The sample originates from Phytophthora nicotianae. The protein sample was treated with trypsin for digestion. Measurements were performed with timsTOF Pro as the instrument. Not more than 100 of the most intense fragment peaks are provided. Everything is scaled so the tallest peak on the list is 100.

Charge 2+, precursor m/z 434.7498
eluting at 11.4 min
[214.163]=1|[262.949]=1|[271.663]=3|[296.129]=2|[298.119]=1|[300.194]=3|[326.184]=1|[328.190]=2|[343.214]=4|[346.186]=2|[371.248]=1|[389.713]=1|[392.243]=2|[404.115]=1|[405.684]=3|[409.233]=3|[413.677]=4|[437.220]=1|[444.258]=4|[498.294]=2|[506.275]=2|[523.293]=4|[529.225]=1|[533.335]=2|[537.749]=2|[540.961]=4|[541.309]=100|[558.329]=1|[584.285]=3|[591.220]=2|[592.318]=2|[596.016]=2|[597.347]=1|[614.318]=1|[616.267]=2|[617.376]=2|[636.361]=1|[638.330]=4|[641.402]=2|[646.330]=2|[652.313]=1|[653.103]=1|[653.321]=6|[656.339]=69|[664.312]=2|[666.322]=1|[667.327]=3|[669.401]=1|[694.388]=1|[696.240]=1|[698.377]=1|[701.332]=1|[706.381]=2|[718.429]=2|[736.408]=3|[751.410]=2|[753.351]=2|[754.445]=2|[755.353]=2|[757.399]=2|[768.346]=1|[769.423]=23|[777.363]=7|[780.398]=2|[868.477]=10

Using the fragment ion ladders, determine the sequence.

The precursor ion (m/z 434.7498, charge 2+) has a neutral mass of 867.485 Da.

y ladder, starting at 19.018 for water plus a proton, read from the C-terminus:
y(n) 343.214: +324.196 = a gap, left open
y(n) 444.258: +101.044 = T
y(n) 541.309: +97.051 = P
y(n) 656.339: +115.030 = D
y(n) 769.423: +113.084 = L/I
How far from the last y ion to MH+? 99.07 = V

b series read N-terminus first; origin at a proton (1.007):
b(n) 328.190: +327.183 = a gap, left open
b(n) 694.388: +366.198 = a gap, left open
Subtracting water and the last b ion from MH+: 156.09 = R

b 694.388 plus y 343.214 differs from the neutral mass plus two protons by 168.10 = a gap that could be A + P

What the steps support is VLDPT(168.10 Da)R; they leave the rest open. Mass does not tell L from I, so L stands for either.

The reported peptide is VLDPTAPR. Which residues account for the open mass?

The gap of 168.10 is AP, calculated 168.090.
Whole peptide: calculated 867.481 Da, measured 867.485.

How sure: almost certain, 99%
Annotated peaks:
a3	300.194
y3-NH3	326.184
b3	328.190
y3	343.214
y4	444.258
y5-H2O	523.293
y5	541.309
y6-H2O	638.330
y6	656.339
b7	694.388
y7-H2O	751.410
y7	769.423